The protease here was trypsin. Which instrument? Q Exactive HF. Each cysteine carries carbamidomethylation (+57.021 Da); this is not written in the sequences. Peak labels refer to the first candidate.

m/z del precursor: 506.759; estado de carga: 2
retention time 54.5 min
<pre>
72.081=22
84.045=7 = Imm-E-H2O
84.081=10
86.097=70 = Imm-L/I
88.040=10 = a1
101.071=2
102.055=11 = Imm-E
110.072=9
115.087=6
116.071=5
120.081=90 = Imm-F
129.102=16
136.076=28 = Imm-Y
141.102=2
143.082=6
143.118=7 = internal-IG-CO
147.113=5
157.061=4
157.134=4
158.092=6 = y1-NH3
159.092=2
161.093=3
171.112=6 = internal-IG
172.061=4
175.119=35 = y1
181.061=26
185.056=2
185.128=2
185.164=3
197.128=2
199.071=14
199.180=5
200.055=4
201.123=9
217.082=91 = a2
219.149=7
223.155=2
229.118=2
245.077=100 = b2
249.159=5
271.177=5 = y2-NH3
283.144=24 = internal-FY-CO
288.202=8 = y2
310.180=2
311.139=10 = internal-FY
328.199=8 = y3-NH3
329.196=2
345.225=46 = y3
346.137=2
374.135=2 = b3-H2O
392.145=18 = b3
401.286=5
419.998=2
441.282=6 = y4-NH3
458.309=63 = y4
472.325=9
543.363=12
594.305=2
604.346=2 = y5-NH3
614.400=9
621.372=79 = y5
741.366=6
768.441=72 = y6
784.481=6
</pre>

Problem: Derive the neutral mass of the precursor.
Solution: It is 1011.503 Da, since (m/z − 1.00728) × 2 gives that value.

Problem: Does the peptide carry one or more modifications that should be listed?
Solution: No, there is none to report.

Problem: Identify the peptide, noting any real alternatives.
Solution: DEFYIGLR (prob. 99%)

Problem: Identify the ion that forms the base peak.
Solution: That peak, m/z 245.077, is b2: the first 2 residues (DE), charge 1+.

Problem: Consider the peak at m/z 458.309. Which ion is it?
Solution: That's y4 at m/z 458.309, in other words the last 4 residues (IGLR), charge 1+.

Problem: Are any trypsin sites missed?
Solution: There are none.